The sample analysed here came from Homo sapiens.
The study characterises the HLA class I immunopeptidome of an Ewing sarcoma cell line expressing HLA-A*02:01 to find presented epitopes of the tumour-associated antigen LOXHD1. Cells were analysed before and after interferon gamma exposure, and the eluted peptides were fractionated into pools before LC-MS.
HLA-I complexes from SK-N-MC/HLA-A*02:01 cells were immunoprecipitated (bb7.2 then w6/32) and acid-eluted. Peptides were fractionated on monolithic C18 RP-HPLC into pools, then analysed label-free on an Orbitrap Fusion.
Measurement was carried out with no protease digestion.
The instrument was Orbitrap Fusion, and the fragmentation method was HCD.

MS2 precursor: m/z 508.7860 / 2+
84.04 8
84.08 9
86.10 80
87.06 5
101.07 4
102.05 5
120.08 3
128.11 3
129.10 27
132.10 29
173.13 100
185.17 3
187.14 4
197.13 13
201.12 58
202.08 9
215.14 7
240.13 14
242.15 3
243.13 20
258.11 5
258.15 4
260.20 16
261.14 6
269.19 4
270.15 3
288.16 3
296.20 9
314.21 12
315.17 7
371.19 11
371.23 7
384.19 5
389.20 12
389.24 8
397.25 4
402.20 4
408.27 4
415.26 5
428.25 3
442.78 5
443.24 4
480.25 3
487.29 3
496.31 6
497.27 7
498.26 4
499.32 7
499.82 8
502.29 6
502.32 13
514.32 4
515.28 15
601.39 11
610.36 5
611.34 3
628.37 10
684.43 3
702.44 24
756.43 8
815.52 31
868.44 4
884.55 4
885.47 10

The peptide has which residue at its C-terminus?
That is leucine or isoleucine (L/I).

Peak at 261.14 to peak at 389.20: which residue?
The two peaks differ by 128.06; this matches glutamine (Q), residue mass 128.06.

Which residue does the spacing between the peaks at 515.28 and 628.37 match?
The difference is 113.09, which corresponds to leucine or isoleucine (L/I), residue mass 113.08.

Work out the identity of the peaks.
132.10	y1
261.14	y2
389.20	y3
502.29	y4
201.12	b2
288.16	b3
402.20	b4
515.28	b5
628.37	b6
756.43	b7
885.47	b8
243.13	y2-H2O
371.19	y3-H2O
270.15	b3-H2O
384.19	b4-H2O
497.27	b5-H2O
498.26	b5-NH3
610.36	b6-H2O
611.34	b6-NH3
868.44	b8-NH3
173.13	a2
487.29	a5
202.08	SN internal
242.15	IQ internal
258.11	QE internal
315.17	LSN internal
428.25	LSNL internal
84.04	immonium E-H2O
86.10	immonium L/I
87.06	immonium N
101.07	immonium Q
102.05	immonium E

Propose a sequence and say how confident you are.
SLSNLIQEI - almost certain, 99%
Further peaks fit a co-eluting peptide: SLLTVIEKL [z=2] - y2 260.20, b3 314.21, y3 389.24, b4 415.26, y4 502.32, b5 514.32, y5 601.39, y6 702.44, y7 815.52, b8 884.55